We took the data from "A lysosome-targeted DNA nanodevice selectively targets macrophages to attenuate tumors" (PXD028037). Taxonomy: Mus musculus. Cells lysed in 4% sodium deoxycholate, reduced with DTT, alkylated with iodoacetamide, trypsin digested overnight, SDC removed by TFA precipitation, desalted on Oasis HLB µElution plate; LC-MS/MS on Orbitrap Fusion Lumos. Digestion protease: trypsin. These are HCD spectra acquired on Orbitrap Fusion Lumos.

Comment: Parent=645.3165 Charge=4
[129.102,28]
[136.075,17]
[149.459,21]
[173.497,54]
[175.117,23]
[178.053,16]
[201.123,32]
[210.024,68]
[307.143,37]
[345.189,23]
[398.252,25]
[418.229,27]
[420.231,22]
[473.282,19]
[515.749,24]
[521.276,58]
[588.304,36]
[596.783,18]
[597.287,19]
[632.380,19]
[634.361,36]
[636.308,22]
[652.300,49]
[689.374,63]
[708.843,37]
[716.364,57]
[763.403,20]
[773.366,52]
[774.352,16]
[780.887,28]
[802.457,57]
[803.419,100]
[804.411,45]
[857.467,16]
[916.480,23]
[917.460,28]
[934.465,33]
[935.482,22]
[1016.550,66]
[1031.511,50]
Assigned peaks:
521.28: y4
773.37: b12++
652.30: b10++
307.14: y2
708.84: b11++
634.36: y5
934.47: y8
129.10: y1-H2O
345.19: b3-H2O
420.23: y3
763.40: y6
136.08: immonium Y
Likeliest peptide: KAYWQVHM[+15.9949]DQLEVGNELTLC[+57.0215]K
Assignment confidence: probable
Chemical formula: C113H176N30O35S2
Error: +0.5 ppm
Matched intensity: 29%
Cleavages seen: 9 of 20
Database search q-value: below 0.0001
Precursor neutral mass: 2577.237 Da